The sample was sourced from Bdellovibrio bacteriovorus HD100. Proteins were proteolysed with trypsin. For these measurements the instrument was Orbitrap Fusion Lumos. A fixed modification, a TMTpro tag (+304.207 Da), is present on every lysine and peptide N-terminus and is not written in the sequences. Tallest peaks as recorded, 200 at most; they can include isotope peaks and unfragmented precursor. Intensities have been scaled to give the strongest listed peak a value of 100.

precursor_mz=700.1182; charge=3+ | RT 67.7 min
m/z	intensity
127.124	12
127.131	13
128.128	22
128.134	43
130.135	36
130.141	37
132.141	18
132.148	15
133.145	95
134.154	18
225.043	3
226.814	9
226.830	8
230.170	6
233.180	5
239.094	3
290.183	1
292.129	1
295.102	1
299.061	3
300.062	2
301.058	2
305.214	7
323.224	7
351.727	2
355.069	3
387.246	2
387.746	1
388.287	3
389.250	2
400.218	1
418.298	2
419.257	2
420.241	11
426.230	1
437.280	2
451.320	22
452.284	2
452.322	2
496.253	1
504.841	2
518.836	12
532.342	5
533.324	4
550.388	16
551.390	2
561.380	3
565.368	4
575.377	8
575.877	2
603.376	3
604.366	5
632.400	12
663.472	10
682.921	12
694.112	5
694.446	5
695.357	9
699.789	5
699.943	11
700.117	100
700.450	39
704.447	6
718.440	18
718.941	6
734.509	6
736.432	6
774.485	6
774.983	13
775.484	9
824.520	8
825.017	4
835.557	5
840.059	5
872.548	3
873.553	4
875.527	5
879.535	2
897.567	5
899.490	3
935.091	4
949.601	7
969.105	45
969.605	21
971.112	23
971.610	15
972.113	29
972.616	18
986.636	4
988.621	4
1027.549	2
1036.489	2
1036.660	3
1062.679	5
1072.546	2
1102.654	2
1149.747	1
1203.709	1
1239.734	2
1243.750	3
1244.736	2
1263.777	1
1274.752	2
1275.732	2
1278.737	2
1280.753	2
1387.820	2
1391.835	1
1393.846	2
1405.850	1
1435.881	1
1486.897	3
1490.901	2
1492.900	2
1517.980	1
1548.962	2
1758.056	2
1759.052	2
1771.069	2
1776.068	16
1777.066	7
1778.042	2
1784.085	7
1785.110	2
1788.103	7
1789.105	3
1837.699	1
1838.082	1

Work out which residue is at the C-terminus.
It is lysine (K).

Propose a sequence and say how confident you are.
DIAKINTAIVK (prob. 0.99)

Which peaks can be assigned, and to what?
451.320 is y1 | 550.388 is y2 | 663.472 is y3 | 734.509 is y4 | 835.557 is y5 | 949.601 is y6 | 1062.679 is y7 | 840.059 is y10++ | 420.241 is b1 | 533.324 is b2 | 604.366 is b3 | 1036.660 is b4 | 518.836 is b4++ | 1149.747 is b5 | 575.377 is b5++ | 1263.777 is b6 | 632.400 is b6++ | 682.921 is b7++ | 1435.881 is b8 | 718.440 is b8++ | 1548.962 is b9 | 774.983 is b9++ | 824.520 is b10++ | 694.112 is p-H2O+++ | 700.117 is p+++ | 400.218 is internal INTA | 305.214 is whole tag | 127.124 is tag reporter | 127.131 is tag reporter | 128.128 is tag reporter | 128.134 is tag reporter | 130.135 is tag reporter | 130.141 is tag reporter | 132.141 is tag reporter | 132.148 is tag reporter | 133.145 is tag reporter | 134.154 is tag reporter | 452.322 is y1 isotope | 551.390 is y2 isotope | 575.877 is b5++ isotope | 694.446 is p-H2O+++ isotope | 700.450 is p+++ isotope | 718.941 is b8++ isotope | 775.484 is b9++ isotope | 825.017 is b10++ isotope
Likely interfering peptide: NIFGYQYTIPTHQGR, 3+, precursor 700.37. Ions: 532.342 is b2 | 695.357 is y6 | 736.432 is b4 | 899.490 is b5 | 1027.549 is b6 | 1072.546 is y9